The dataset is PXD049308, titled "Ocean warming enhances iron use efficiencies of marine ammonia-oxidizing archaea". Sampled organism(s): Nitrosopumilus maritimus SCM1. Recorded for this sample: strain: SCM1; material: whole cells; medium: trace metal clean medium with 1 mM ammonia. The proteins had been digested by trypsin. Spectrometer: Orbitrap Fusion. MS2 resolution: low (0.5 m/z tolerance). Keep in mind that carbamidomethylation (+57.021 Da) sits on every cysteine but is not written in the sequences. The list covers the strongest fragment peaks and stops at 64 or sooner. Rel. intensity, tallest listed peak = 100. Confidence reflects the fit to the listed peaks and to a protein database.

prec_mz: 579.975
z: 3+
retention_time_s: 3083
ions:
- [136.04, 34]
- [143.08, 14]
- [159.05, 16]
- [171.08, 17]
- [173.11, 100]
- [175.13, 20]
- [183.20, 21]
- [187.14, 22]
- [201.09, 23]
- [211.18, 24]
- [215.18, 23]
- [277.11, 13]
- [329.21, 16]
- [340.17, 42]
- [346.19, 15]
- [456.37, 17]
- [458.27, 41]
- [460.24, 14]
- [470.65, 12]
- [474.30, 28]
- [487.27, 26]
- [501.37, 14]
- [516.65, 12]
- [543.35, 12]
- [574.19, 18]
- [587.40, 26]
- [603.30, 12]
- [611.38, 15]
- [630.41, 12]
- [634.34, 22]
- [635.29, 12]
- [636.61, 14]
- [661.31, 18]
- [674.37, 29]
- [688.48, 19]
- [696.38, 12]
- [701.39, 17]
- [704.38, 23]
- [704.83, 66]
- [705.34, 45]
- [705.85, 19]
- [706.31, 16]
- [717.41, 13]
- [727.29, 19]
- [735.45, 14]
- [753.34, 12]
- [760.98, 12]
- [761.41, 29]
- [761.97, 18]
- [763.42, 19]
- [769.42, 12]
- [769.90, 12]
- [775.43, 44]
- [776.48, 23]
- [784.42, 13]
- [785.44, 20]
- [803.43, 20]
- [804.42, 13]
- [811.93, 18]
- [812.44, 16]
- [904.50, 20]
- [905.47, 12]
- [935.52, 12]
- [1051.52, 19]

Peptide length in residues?
The peptide is 15 residues long.

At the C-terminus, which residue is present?
Lysine [K].

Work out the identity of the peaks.
y3 346.19
y4 474.30
y5 587.40
y6 688.48
y7 775.43
y8 904.50
y9 1051.52
y13++ 769.42
b2 201.09
y3-NH3 329.21
a2 173.11
p-H2O+++ 574.19
y7 M+1 776.48
y8 M+1 905.47

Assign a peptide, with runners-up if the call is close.
SLPLEFFESTLQQAK - confident

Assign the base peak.
m/z 173.11, ion a2, the first 2 residues (SL), charge 1+, minus CO.

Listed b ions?
b2.

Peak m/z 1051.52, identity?
Peak m/z 1051.52 -> y9: the last 9 residues (FESTLQQAK), charge 1+.